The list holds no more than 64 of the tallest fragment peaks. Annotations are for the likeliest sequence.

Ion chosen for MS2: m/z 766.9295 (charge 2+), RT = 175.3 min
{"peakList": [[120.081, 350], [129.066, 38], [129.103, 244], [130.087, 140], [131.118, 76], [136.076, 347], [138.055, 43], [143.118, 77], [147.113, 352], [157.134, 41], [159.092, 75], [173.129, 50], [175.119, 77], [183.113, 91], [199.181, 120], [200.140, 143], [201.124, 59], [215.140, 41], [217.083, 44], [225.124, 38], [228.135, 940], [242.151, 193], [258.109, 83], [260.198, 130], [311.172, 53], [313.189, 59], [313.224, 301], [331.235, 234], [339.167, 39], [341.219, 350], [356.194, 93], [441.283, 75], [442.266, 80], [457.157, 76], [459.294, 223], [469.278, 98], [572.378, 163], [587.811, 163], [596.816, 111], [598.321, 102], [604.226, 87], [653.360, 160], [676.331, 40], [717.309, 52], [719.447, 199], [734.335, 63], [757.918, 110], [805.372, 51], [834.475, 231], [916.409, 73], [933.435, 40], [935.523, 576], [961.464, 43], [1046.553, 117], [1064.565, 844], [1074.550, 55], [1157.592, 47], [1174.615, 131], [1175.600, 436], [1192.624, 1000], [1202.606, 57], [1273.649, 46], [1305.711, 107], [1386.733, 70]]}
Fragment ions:
- y1, 147.11
- y2, 260.20
- y3, 331.24
- y4, 459.29
- y5, 572.38
- y6, 719.45
- y7, 834.48
- y8, 935.52
- y9, 1064.57
- y10, 1192.62
- y10++, 596.82
- y11, 1305.71
- y11++, 653.36
- b3, 228.14
- b4, 341.22
- b5, 469.28
- b6, 598.32
- b9, 961.46
- b10, 1074.55
- b11, 1202.61
- b12, 1273.65
- b13, 1386.73
- y1-H2O, 129.10
- y1-NH3, 130.09
- y3-H2O, 313.22
- y4-H2O, 441.28
- y4-NH3, 442.27
- y9-H2O, 1046.55
- y10-H2O, 1174.62
- y10-NH3, 1175.60
- y10-H2O++, 587.81
- a3, 200.14
- precursor-H2O++, 757.92
- internal TD, 217.08
- internal IQ, 242.15
- internal QE, 258.11
- internal LQA, 313.19
- imm. F, 120.08
First choice: GGLIQETDFLQALK
P(correct): 0.99
Other contenders: none found
Calculated monoisotopic mass: 1531.8246 Da
Mass error: +12.9 ppm
Order not fixed by the main ion series: G1-L3

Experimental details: Sample: Bombyx mori. Sample conditions: extract: HILIC glycopeptide enrichment, trypsin in-solution digest. Proteolysis was carried out with trypsin. MS/MS on Q Exactive HF, fragmentation by HCD.